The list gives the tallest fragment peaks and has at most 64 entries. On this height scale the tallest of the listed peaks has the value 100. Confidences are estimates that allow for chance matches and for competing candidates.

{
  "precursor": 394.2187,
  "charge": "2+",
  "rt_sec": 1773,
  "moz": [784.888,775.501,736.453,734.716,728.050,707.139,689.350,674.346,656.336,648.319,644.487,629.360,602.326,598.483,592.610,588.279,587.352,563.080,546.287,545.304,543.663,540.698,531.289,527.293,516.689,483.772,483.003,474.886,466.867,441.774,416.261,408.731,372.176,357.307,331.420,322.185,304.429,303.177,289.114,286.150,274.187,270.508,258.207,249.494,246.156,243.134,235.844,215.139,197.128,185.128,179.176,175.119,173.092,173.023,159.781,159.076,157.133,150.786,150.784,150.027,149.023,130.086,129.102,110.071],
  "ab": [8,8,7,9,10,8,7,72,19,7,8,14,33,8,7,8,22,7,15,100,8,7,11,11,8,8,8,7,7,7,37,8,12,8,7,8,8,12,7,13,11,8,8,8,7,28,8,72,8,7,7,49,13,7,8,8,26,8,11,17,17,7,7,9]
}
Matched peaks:
175.119: y1+
215.139: a2+
243.134: b2+
246.156: y2+
286.150: y3-NH3+
303.177: y3+
372.176: b3+
416.261: y4+
527.293: y5-H2O+
545.304: y5+
656.336: y6-H2O+
674.346: y6+
Rank 1: LEELGAR
Estimated confidence: near certain, 99%
Molecular formula: C33H58N10O12; Calculated monoisotopic mass: 786.4236 Da; Explained intensity: 46%; Backbone bonds with an ion: 6 of 6; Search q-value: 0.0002; Residues whose order the peaks leave open: none

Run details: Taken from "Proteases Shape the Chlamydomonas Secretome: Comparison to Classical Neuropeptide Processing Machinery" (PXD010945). The sample is from Chlamydomonas reinhardtii. Conditions of this sample: material: soluble secretome of mating gametes; extract: SDS-PAGE gel slice, tryptic digest. Digestion of the proteins employed trypsin. The mass spectrometer was Orbitrap Fusion.